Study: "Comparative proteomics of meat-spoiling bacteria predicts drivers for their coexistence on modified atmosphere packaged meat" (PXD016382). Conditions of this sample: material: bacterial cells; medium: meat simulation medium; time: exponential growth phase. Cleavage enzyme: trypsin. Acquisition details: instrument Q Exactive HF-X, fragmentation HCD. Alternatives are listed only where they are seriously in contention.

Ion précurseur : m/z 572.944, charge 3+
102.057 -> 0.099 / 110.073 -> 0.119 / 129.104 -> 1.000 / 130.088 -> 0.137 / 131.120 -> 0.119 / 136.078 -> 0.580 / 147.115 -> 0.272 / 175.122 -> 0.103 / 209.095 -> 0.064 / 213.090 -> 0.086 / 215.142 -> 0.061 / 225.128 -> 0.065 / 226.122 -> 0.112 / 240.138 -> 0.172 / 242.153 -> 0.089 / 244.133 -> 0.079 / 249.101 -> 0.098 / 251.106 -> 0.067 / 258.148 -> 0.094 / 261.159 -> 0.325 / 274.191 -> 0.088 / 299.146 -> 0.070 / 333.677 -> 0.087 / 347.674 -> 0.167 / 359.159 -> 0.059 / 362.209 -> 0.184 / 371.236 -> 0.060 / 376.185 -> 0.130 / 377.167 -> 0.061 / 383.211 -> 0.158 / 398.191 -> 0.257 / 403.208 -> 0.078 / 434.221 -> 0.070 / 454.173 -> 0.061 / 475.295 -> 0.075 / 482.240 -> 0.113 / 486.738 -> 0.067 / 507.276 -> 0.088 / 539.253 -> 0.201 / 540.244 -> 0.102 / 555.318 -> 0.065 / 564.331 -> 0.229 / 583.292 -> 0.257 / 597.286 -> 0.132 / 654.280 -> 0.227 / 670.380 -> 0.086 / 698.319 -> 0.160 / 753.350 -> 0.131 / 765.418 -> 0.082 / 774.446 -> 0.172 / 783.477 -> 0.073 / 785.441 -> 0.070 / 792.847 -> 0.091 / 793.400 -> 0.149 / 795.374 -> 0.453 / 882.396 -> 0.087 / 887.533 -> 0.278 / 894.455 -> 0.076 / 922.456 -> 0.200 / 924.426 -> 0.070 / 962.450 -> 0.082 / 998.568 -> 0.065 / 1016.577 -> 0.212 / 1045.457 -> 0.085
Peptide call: YNRYPVEPDTSGYR
ID confidence: 99%
Other candidates: nothing close
Modifications: none
Calculated mass: 1715.7903 Da
Explained intensity: 30%
Bond coverage: 9 of 13
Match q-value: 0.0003
Source protein: ATP-dependent helicase/nuclease subunit A (addA, A0A291KE63)
Species: Brochothrix thermosphacta
Stretches of unproven order: Y1-R3, S11-Y13
Peak annotations: 175.122 -> y1, 482.240 -> y4, 583.292 -> y5, 698.319 -> y6, 795.374 -> y7, 398.191 -> y7^2+, 924.426 -> y8, 434.221 -> b3, 597.286 -> b4, 299.146 -> b4^2+, 347.674 -> b5^2+, 922.456 -> b7, 894.455 -> a7, 102.057 -> E immonium, 136.078 -> Y immonium
Probably mixed in: IQQHYYEVDYDNK, charge 3, m/z 572.27; its peaks: 147.115 -> y1, 242.153 -> b2, 261.159 -> y2, 376.185 -> y3, 507.276 -> b4, 539.253 -> y4, 654.280 -> y5, 753.350 -> y6, 882.396 -> y7, 962.450 -> b7, 1045.457 -> y8